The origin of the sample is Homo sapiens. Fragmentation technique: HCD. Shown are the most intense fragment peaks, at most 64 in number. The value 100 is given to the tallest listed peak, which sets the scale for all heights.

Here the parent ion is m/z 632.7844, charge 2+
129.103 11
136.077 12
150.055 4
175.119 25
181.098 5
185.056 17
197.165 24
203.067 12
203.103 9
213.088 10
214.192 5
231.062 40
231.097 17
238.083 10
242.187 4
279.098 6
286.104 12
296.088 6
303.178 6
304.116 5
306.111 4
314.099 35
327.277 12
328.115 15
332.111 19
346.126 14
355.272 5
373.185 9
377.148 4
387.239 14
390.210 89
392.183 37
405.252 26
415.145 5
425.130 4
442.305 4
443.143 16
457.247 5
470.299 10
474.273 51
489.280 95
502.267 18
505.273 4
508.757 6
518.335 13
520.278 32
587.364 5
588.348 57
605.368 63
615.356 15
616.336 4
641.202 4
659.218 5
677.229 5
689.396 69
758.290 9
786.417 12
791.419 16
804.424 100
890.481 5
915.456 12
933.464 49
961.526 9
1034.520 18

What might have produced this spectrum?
{"DDTEDTVVSQR": 0.99}

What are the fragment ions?
175.119 y1; 203.067 a2; 203.103 int. TE-CO; 213.088 int. TE-H2O; 231.062 b2; 231.097 int. TE; 303.178 y2; 304.116 a3; 314.099 b3-H2O; 328.115 int. DTE-H2O; 332.111 b3; 346.126 int. DTE; 373.185 y3-NH3; 390.210 y3; 443.143 b4-H2O; 489.280 y4; 508.757 y9-H2O^2+; 588.348 y5; 659.218 b6-H2O; 677.229 b6; 689.396 y6; 758.290 b7-H2O; 786.417 y7-H2O; 804.424 y7; 915.456 y8-H2O; 933.464 y8; 1034.520 y9

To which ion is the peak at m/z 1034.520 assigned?
The peak at m/z 1034.520 is the ion y9, which here means the last 9 residues (TEDTVVSQR), charge 1+.